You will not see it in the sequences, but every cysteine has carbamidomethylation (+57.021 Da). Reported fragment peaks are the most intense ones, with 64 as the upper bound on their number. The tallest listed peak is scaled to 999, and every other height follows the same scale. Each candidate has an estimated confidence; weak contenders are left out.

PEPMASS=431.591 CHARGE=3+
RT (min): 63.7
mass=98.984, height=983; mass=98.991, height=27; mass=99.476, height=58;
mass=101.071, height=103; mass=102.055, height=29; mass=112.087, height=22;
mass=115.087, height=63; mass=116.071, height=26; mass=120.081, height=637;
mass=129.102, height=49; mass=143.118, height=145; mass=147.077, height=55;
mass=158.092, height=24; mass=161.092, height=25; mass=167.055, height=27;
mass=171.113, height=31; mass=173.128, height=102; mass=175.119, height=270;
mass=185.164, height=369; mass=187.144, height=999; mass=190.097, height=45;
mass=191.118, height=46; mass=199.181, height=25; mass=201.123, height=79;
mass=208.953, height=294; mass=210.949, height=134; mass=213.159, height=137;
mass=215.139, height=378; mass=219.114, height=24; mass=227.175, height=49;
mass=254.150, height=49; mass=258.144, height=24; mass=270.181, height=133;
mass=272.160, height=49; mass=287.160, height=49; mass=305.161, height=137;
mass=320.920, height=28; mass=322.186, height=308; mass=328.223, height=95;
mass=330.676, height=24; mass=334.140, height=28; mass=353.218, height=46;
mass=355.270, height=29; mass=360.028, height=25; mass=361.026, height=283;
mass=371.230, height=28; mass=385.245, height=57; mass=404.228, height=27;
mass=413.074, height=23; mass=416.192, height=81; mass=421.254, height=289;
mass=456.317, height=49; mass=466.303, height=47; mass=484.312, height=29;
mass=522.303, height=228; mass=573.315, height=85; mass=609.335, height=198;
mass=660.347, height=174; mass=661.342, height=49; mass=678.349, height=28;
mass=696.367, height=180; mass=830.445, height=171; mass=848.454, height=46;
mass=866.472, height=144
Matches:
  TLLVGLSSTVFR, probability 99%
PTMs: none; Molecular formula: C59H101N15O17; Theoretical neutral mass: 1291.7500 Da; Matched intensity: 61%; Cleavages seen: 10 of 11; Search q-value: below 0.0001; Protein match: Calcineurin-like phosphoesterase domain-containing protein (PTTT1_LOCUS41649, A0A8J9SC46); Location: 167-178; Taxon: Phaeodactylum tricornutum; Neutral mass: 1291.751 Da; Stretches of unproven order: T1-L2
Marked peaks: y1 = 175.119; y2 = 322.186; y3 = 421.254; y4 = 522.303; y5 = 609.335; y6 = 696.367; y8 = 866.472; b2 = 215.139; b3 = 328.223; b5 = 484.312; y1-NH3 = 158.092; y2-NH3 = 305.161; y3-NH3 = 404.228; y8-H2O = 848.454; b5-H2O = 466.303; a2 = 187.144; a5 = 456.317; internal GL-CO = 143.118; internal GL = 171.113; internal LS-CO = 173.128; internal LV-CO = 185.164; internal LL-CO = 199.181; internal LS = 201.123; internal LV = 213.159; internal LL = 227.175; internal GLS = 258.144; internal LVG = 270.181; immonium R-NH3 = 112.087; immonium F = 120.081

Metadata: organism=Phaeodactylum tricornutum. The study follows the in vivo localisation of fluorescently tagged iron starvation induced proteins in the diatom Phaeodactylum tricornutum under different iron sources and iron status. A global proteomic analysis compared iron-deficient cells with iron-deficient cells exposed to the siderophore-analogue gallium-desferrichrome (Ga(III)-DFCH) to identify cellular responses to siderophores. Sample details: material: cells. The proteins had been digested by trypsin. The mass spectrometer was Q Exactive Plus.